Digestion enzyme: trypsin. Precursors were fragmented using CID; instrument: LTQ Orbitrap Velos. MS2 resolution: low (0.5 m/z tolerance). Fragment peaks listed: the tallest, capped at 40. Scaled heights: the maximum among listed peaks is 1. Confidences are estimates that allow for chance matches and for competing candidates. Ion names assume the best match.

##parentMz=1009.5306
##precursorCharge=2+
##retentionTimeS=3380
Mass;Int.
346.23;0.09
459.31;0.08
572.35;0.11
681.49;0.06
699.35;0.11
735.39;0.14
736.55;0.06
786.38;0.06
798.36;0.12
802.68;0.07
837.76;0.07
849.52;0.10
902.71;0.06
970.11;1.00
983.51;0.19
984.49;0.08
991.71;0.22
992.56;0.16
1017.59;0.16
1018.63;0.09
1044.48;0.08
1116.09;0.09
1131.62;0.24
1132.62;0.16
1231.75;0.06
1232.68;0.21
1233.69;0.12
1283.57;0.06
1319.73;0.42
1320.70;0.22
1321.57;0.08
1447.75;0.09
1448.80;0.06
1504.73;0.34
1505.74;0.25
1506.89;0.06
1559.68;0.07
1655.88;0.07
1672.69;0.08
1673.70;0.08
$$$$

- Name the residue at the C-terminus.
  K (lysine).

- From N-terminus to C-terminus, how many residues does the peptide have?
  19 residues long.

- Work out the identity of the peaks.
    346.23 y3
  459.31 y4
  572.35 y5
  735.39 y6
  849.52 y7
  1017.59 y9
  1131.62 y10
  1232.68 y11
  1319.73 y12
  1447.75 y13
  1504.73 y14
  802.68 y15++
  699.35 b7
  786.38 b8
  1283.57 b13
  1559.68 b15
  681.49 b7-H2O
  983.51 b10-H2O
  1655.88 b16-NH3
  736.55 y6 13C
  1018.63 y9 13C
  1132.62 y10 13C
  1233.69 y11 13C
  1320.70 y12 13C
  1448.80 y13 13C
  1505.74 y14 13C

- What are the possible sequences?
  ITEAVGQSTNPANYLLAQK
Confidence in the match: 0.99

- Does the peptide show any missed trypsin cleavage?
  Missed cleavages: none.